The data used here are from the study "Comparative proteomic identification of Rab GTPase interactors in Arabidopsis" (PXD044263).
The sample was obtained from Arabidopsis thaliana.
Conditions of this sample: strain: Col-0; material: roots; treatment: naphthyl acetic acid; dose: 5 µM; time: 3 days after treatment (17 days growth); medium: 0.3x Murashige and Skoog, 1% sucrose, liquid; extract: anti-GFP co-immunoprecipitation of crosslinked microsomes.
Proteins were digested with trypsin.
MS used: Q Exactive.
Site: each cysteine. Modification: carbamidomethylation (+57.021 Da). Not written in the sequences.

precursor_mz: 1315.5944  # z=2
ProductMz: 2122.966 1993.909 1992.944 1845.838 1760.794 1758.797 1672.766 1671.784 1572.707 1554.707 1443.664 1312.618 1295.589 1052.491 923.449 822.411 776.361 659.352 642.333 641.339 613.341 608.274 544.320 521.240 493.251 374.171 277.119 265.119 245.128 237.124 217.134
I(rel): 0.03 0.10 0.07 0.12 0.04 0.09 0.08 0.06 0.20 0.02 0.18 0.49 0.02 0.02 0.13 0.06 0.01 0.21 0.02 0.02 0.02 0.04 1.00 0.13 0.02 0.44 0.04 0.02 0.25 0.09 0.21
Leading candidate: TYPFEFSSVEMPYETYN(+0.98)GVNVR - 98%
Formula: C120H168N26O39S | Calculated mass: 2629.1683 Da | Matched intensity: 91% | Backbone bonds with an ion: 12 of 21 | Precursor neutral mass: 2629.174 Da | Residues whose order the peaks leave open: T1-Y2, P3-F6, P12-Y13, G18-R22
Peak assignments: 217.134 (int PF-CO), 237.124 (a2), 245.128 (int PF), 265.119 (b2), 277.119 (int FE), 374.171 (int PFE), 521.240 (int PFEF), 544.320 (y5), 608.274 (int PFEFS), 642.333 (y6-NH3), 659.352 (y6), 822.411 (y7), 923.449 (y8), 1052.491 (y9), 1295.589 (y11-NH3), 1312.618 (y11), 1443.664 (y12), 1554.707 (y13-H2O), 1572.707 (y13), 1671.784 (y14), 1758.797 (y15), 1845.838 (y16)